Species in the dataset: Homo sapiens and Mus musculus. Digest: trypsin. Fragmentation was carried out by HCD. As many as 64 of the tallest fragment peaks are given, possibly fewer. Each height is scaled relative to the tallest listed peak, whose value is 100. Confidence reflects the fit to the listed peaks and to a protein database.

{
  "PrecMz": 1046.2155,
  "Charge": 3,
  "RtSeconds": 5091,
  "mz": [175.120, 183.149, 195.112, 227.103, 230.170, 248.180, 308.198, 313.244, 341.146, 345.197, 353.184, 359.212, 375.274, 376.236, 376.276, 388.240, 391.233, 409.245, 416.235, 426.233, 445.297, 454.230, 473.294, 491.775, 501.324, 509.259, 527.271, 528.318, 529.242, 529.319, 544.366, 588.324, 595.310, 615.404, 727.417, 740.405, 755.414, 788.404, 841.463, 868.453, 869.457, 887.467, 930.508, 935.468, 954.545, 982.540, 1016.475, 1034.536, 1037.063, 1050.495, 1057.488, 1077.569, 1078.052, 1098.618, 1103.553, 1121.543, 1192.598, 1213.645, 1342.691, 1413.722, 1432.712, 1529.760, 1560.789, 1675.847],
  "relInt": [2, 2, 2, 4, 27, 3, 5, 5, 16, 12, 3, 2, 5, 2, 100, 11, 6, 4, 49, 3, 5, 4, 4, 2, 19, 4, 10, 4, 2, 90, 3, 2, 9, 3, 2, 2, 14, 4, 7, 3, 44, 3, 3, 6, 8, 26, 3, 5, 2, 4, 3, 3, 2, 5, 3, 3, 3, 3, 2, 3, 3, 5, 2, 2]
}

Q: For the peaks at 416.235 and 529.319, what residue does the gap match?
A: The gap comes to 113.084. The residue that fits is leucine or isoleucine (L/I), residue mass 113.084.

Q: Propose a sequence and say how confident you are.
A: (+229.16)-DAIPENLPPLTADFAEDK(+229.16)DVC(+47.98)K(+229.16)
Match probability: 90%

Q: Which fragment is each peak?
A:
  376.28 y1
  529.32 b3
  416.24 b2
  869.46 b6
  230.17 tag ion
  982.54 b7
  501.32 a3
  341.15 internal-PEN
  755.41 b5
  345.20 b1
  388.24 a2
  527.27 y2
  595.31 internal-PPLTAD
  954.55 a7
  841.46 a6
  308.20 internal-LPP
  445.30 internal-DK(+229.16)-CO
  1098.62 y5
  227.10 internal-PE
  473.29 internal-DK(+229.16)
  409.25 internal-PPLT
  509.26 y2-H2O
  454.23 internal-IPEN
  1413.72 y8
  1213.65 y6
  195.11 internal-PP
  1342.69 y7
  1078.05 y15 2+
  1560.79 y9
  727.42 a5